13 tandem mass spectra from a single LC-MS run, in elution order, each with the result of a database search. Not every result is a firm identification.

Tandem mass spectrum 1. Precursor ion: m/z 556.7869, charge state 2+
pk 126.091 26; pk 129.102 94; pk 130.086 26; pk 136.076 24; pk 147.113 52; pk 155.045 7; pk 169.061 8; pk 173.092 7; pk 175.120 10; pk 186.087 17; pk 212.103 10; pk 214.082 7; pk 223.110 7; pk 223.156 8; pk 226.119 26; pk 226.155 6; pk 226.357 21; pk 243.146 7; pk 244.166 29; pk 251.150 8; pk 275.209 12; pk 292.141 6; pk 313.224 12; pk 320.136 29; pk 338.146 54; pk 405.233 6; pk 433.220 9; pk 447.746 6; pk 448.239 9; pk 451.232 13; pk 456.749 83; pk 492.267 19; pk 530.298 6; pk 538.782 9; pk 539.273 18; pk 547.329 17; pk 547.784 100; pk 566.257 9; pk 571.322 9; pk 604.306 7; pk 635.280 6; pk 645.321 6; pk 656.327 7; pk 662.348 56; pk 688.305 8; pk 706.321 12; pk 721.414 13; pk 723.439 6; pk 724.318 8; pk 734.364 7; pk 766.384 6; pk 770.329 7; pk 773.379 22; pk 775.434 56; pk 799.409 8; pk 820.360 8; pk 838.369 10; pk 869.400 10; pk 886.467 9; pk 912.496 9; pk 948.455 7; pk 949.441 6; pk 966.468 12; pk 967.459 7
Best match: PNEEKGDVPK - 0.25; or EAHLEKEEK - 0.15; or another sequence or form - 0.60
Peak annotations under the best match: 547.78: parent-H2O++ | 129.10: y1-H2O | 147.11: y1 | 244.17: y2 | 130.09: y1-NH3 | 451.23: y8++ | 966.47: b9 | 212.10: b2 | 869.40: b8 | 948.46: b9-H2O | 770.33: b7 | 226.16: y2-H2O | 949.44: b9-NH3

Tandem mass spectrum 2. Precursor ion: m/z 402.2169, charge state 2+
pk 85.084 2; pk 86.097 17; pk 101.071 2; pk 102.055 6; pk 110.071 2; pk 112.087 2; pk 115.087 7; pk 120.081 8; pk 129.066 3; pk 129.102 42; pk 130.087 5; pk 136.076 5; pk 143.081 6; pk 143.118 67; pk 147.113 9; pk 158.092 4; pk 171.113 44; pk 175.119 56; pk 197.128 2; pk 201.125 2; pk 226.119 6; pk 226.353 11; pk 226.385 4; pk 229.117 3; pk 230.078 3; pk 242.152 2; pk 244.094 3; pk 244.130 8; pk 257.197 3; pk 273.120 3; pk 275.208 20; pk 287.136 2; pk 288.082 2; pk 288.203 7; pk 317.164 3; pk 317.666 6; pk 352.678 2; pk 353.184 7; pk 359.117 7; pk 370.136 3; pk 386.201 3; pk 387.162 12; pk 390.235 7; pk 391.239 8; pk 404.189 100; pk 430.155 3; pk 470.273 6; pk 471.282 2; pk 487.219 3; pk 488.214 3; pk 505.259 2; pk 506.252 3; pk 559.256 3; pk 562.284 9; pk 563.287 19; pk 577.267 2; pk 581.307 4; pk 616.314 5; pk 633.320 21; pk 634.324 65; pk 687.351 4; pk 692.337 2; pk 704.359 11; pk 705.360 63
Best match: VAAGDDKK - 0.99
Peak annotations: 143.12: a2 | 171.11: b2 | 129.10: y1-H2O | 633.32: y6 | 275.21: y2 | 704.36: y7 | 562.28: y5 | 147.11: y1 | 244.13: y4-H2O++ | 359.12: int AGDD | 390.24: y3 | 130.09: y1-NH3 | 244.09: int AGD | 257.20: y2-H2O | 317.16: y6++ | 288.08: int GDD | 505.26: y4 | 242.15: b3

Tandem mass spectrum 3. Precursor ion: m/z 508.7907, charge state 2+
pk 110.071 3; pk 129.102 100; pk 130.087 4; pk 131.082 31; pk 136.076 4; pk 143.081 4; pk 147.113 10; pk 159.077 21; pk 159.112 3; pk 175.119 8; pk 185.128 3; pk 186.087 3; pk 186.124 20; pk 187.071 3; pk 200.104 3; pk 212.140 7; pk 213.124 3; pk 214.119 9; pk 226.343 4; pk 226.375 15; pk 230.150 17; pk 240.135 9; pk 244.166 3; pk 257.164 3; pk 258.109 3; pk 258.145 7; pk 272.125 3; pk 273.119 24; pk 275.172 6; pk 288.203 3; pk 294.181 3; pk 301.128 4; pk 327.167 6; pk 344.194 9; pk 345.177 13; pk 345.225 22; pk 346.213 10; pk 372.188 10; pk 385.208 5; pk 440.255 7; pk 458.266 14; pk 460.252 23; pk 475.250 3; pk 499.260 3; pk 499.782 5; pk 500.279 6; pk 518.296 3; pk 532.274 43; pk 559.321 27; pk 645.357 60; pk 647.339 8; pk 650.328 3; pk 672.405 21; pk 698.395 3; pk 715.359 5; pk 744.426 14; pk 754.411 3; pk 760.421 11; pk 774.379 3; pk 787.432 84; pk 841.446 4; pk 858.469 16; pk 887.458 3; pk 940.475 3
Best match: TKDIVN[+0.9840]GLR - 0.98
Peak annotations: 787.43: y7 | 559.32: y5 | 460.25: y4 | 345.23: y3 | 672.41: y6 | 230.15: b2 | 458.27: b4 | 345.18: b3 | 175.12: y1 | 212.14: b2-H2O | 440.26: b4-H2O | 327.17: b3-H2O | 500.28: parent-NH3++ | 499.78: parent-H2O++ | 385.21: int IVN[+0.9840]G | 272.13: int VN[+0.9840]G | 213.12: b2-NH3 | 288.20: y2

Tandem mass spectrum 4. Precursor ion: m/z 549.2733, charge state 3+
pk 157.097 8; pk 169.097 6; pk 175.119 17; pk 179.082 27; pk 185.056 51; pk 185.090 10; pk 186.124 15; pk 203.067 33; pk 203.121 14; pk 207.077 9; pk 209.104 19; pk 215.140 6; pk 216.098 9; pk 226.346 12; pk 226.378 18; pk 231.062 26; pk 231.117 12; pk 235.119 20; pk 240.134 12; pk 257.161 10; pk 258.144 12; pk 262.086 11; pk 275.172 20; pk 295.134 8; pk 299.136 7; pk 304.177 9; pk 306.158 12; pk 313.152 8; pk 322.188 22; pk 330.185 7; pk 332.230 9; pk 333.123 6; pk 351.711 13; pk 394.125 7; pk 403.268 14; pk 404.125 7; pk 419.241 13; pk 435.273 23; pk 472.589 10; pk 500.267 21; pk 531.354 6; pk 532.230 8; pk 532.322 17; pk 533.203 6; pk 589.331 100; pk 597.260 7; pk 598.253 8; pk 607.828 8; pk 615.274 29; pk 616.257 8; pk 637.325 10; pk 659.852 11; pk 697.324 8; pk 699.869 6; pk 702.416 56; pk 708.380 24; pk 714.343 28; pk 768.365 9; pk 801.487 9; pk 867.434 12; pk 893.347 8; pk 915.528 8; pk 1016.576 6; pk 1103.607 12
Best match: DDPSQSTNVLGEAK[+57.0215]K - 0.65; or DDPSQSTNVLGEAKK[+57.0215] - 0.10; or another sequence or form - 0.25
Peak annotations under the best match: 589.33: y5 | 702.42: y6 | 203.07: a2 | 615.27: int PSQSTN | 231.06: b2 | 708.38: y13++ | 403.27: y3 | 351.71: y6++ | 1103.61: y10 | 258.14: y4-NH3++ | 659.85: y12++ | 472.59: y13+++ | 332.23: y2 | 801.49: y7 | 313.15: int PSQ | 915.53: y8 | 607.83: y11-NH3++ | 1016.58: y9 | 699.87: y13-NH3++

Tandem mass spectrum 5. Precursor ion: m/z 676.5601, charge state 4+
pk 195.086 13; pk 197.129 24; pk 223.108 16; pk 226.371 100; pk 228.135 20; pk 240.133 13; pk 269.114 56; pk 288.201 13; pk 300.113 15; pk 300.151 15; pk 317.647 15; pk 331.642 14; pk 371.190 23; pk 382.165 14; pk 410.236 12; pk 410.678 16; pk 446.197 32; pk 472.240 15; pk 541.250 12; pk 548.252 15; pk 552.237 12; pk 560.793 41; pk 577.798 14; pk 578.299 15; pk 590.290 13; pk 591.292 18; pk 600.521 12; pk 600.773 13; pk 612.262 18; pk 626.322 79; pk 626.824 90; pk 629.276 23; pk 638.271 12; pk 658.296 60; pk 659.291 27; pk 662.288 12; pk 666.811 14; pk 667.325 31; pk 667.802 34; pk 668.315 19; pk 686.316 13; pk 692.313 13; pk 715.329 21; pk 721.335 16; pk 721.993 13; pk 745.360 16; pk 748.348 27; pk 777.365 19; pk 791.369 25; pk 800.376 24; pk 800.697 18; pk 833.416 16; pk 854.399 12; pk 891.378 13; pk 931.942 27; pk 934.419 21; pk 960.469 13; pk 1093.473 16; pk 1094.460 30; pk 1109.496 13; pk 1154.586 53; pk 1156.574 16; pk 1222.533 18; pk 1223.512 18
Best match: HGAVC[+57.0215]HTGAPDATLHTVHPDSVSSSY - 0.90
Peak annotations: 658.30: y12++ | 269.11: y2 | 446.20: b9++ | 931.94: b18++ | 629.28: y6 | 228.14: int GAV | 721.34: b21+++ | 410.68: b8++ | 382.17: b7++ | 331.64: b6++ | 891.38: b9 | 195.09: b2 | 692.31: b20+++ | 638.27: b13++ | 662.29: b6 | 854.40: b17-H2O++ | 552.24: b11++

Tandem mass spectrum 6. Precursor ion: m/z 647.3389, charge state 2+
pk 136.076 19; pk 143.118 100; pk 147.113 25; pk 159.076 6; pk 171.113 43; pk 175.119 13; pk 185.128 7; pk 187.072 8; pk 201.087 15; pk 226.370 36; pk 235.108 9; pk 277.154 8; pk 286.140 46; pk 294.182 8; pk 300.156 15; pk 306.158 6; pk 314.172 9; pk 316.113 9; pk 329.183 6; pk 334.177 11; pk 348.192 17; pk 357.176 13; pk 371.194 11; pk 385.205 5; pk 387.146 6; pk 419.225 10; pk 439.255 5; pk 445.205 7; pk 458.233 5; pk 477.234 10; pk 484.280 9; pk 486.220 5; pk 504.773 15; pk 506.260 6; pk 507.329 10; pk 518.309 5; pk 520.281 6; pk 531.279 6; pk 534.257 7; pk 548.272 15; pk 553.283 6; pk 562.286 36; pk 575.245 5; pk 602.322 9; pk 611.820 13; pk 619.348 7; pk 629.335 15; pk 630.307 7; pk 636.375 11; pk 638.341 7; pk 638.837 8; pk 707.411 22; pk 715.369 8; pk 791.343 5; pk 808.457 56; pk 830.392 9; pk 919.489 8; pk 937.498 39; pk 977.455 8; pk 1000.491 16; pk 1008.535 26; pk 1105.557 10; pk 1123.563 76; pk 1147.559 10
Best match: AVDAETAEK[+14.0157]AFK - 0.85; or another sequence or form - 0.15
Peak annotations: 143.12: a2 | 1123.56: y10 | 808.46: y7 | 286.14: b3 | 171.11: b2 | 937.50: y8 | 562.29: y10++ | 1008.54: y9 | 147.11: y1 | 707.41: y6 | 348.19: y3-NH3 | 1000.49: b10 | 504.77: y9++ | 201.09: int AE | 357.18: b4 | 611.82: y11++ | 636.38: y5 | 507.33: y4 | 1105.56: y10-H2O | 1147.56: b11 | 316.11: int DAE | 187.07: int DA | 277.15: y2-NH3 | 294.18: y2 | 919.49: y8-H2O | 619.35: y5-NH3 | 329.18: a4 | 159.08: int DA-CO | 553.28: y10-H2O++ | 486.22: b5

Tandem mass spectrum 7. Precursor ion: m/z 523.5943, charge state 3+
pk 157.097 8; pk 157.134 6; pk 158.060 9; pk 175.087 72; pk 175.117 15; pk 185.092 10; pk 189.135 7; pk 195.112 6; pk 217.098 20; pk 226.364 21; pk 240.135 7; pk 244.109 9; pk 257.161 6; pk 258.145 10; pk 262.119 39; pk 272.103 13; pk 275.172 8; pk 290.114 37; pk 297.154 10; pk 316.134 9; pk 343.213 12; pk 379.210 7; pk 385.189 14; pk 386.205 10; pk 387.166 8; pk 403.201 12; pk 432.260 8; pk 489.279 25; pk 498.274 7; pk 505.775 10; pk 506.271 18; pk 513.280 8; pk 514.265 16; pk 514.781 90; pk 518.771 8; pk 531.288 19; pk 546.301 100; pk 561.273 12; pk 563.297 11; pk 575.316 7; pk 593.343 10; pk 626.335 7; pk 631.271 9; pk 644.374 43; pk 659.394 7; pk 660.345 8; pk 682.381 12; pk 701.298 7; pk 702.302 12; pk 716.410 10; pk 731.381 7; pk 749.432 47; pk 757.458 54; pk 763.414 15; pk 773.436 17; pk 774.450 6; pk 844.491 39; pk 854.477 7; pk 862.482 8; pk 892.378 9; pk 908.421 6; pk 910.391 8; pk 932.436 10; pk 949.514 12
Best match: QSSATSSFGGLGGGSVR[+14.0157] - 0.35; or another sequence or form - 0.65
Peak annotations: 546.30: y6 | 489.28: y5 | 773.44: y9 | 716.41: y8 | 892.38: b10-H2O | 631.27: b7-H2O | 910.39: b10 | 432.26: y4 | 189.14: y1 | 659.39: y7

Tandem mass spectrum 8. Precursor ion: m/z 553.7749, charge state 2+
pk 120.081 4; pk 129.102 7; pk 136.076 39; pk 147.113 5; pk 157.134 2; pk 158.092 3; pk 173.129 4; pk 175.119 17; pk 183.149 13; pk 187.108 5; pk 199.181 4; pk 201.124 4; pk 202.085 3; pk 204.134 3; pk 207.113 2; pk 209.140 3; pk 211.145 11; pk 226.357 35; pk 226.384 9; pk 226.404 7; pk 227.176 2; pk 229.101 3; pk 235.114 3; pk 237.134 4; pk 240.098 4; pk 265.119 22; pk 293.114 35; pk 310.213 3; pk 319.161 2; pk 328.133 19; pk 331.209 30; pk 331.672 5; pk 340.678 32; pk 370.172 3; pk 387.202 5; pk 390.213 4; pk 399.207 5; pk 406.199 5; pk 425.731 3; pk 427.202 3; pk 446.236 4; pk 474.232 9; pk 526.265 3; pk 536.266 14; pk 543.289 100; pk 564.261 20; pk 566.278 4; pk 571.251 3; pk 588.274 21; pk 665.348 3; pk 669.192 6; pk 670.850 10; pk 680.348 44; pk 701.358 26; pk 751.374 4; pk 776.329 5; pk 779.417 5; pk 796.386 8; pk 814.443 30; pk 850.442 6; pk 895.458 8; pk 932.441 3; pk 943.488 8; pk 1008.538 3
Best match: C[+39.9949]LAVHPDGVR - 0.75; or another sequence or form - 0.25
Peak annotations: 543.29: y5 | 680.35: y6 | 340.68: y6++ | 331.21: y3 | 564.26: b5 | 328.13: b3 | 175.12: y1 | 536.27: a5 | 399.21: a4 | 779.42: y7 | 331.67: y6-H2O++ | 237.13: int VH | 446.24: y4 | 390.21: y7++ | 209.14: int VH-CO | 229.10: a2 | 425.73: y8++ | 158.09: y1-NH3 | 526.27: y5-NH3 | 427.20: b4

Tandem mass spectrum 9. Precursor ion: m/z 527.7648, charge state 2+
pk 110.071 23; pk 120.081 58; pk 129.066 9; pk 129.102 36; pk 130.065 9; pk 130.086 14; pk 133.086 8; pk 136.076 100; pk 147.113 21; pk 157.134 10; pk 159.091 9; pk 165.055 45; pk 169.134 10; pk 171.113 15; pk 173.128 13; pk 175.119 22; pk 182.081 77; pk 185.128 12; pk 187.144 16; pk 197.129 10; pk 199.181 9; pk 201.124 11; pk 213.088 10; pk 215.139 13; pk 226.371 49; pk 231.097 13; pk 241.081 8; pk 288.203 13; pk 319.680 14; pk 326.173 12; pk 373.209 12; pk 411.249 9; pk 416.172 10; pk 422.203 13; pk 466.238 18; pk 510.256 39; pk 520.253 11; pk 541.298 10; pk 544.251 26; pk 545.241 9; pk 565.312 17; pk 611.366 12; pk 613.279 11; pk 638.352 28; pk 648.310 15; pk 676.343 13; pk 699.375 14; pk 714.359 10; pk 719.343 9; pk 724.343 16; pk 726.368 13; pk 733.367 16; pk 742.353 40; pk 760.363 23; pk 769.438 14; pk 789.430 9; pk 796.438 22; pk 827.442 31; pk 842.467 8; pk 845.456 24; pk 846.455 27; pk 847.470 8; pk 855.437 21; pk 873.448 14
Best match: EEFRPTIY - 0.60; or another sequence or form - 0.40
Peak annotations: 136.08: Y immonium | 182.08: y1 | 120.08: F immonium | 742.35: b6-H2O | 544.25: b4-H2O | 845.46: a7 | 760.36: b6 | 796.44: y6 | 855.44: b7-H2O | 873.45: b7 | 231.10: a2 | 545.24: b4-NH3 | 241.08: b2-H2O

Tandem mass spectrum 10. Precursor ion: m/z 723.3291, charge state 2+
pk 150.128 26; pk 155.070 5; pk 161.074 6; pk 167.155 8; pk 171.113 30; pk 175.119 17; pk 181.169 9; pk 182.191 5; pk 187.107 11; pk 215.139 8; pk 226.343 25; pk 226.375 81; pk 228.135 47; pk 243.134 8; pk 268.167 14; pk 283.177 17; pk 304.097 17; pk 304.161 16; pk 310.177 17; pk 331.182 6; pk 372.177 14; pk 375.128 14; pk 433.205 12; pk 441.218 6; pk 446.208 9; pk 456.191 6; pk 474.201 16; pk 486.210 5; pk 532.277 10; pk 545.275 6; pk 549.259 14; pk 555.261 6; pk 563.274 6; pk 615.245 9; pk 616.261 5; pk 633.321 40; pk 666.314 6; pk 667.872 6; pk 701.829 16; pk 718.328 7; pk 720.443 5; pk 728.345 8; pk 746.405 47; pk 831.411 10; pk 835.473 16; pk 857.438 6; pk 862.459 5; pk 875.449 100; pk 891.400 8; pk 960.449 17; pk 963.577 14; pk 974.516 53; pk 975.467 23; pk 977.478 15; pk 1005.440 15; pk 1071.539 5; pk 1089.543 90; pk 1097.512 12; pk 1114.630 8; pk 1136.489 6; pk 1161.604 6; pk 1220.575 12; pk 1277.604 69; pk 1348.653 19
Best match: [+43.0058]-ASFHELYNMYK - 0.30; or another sequence or form - 0.70
Peak annotations: 310.18: y2 | 960.45: y7 | 1005.44: b8 | 549.26: y8++ | 1097.51: y8 | 831.41: y6 | 615.25: b5 | 446.21: b7++ | 728.35: b6 | 891.40: b7 | 718.33: y5 | 555.26: y4 | 1136.49: b9 | 441.22: y3 | 666.31: y10++ | 486.21: b4

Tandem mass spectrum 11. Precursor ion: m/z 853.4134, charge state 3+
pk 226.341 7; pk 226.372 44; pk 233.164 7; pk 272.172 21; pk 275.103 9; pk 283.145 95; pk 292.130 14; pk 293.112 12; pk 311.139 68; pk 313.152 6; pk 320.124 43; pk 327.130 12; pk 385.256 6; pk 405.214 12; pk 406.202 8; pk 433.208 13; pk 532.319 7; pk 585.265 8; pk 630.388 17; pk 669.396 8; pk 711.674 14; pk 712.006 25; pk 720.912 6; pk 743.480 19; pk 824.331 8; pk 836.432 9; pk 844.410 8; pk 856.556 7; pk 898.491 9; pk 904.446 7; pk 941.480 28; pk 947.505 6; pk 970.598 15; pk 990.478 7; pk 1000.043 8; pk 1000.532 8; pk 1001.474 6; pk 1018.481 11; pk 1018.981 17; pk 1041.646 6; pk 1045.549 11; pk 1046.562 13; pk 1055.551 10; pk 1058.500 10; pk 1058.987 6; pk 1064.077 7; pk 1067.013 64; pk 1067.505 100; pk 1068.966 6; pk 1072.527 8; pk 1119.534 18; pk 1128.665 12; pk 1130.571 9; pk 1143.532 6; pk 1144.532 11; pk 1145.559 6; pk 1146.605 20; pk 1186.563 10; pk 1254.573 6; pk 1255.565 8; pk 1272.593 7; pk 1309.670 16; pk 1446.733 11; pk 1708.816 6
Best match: FYIPGGDVTC[+57.0215]HYTFTQHFIPR selected as M+2 - 0.99
Peak annotations: 1067.51: y18++ iso1 | 283.15: a2 | 311.14: b2 | 1067.01: y18++ | 712.01: y18+++ iso1 | 272.17: y2 | 1146.61: y9 | 1018.98: y17++ iso1 | 1309.67: y10 | 711.67: y18+++ | 1046.56: y8 iso1 | 327.13: int PGGD | 1018.48: y17++ | 1446.73: y11 | 1045.55: y8 | 1058.50: y18-NH3++ | 898.49: y7 | 532.32: y4 | 385.26: y3

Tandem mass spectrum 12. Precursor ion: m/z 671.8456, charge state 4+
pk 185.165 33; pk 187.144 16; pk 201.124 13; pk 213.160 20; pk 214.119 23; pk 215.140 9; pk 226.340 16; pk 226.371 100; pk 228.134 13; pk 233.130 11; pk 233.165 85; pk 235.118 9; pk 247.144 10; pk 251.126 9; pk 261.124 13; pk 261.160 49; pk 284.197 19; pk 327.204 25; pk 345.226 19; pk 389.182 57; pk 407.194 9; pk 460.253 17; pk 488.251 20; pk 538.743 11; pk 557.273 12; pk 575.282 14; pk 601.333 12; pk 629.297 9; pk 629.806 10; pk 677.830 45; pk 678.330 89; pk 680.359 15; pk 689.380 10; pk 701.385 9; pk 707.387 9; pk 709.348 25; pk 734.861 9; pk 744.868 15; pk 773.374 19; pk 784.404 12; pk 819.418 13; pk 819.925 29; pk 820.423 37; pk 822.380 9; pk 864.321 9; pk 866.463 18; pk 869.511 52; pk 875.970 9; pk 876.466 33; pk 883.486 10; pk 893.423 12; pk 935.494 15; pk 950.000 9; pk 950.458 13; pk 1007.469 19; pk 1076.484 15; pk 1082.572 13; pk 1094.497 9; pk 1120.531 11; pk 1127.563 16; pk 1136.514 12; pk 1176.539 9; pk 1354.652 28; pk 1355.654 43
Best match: AGHVGVVSVEFIAPALEGTYTSHWR selected as M+1 - 0.90
Peak annotations: 709.35: y12++ | 1007.47: y8 | 744.87: y13++ | 935.49: b10 | 950.46: y7 | 1082.57: b11 | 1136.51: y9 | 689.38: b8-H2O | 707.39: b8

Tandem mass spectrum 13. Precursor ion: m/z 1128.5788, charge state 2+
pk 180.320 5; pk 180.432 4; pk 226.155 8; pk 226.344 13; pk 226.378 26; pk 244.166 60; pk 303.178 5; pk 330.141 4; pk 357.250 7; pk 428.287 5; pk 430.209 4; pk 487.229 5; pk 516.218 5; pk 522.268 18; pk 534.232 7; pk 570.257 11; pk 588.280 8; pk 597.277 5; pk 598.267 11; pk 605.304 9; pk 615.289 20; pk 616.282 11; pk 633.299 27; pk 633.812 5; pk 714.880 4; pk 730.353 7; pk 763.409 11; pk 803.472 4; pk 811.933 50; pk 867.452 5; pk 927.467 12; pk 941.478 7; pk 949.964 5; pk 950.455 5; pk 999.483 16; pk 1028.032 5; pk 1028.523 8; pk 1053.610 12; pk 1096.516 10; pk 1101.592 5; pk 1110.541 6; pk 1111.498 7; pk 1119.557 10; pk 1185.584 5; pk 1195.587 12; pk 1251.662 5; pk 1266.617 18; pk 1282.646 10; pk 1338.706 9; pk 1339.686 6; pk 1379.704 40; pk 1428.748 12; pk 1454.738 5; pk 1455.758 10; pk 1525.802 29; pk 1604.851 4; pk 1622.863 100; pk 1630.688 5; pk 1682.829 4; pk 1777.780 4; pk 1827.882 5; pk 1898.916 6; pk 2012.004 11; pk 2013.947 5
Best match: VGFGSGQPPPYDHLFEVALPK selected as M+1 - 0.90
Peak annotations: 1622.86: y14 | 244.17: y2 | 811.93: y14++ | 1525.80: y13 | 633.30: b7 | 615.29: b7-H2O | 1053.61: y9 | 1428.75: y12 | 763.41: y13++ | 2012.00: b19 | 570.26: int PPPYD | 1119.56: parent-NH3++ | 605.30: a7 | 226.16: y2-H2O | 357.25: y3 | 730.35: b8 | 1898.92: b18 | 1827.88: b17 | 949.96: b18++ | 428.29: y4 | 867.45: y15-NH3++ | 487.23: b6-H2O | 714.88: y12++ | 803.47: y7 | 1604.85: y14-H2O | 330.14: int GSGQ | 430.21: b5-H2O

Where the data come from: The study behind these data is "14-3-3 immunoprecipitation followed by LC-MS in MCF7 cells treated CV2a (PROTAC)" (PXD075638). The specimen is from Homo sapiens. Digestion protease: trypsin. Instrument: Orbitrap Exploris 480, HCD.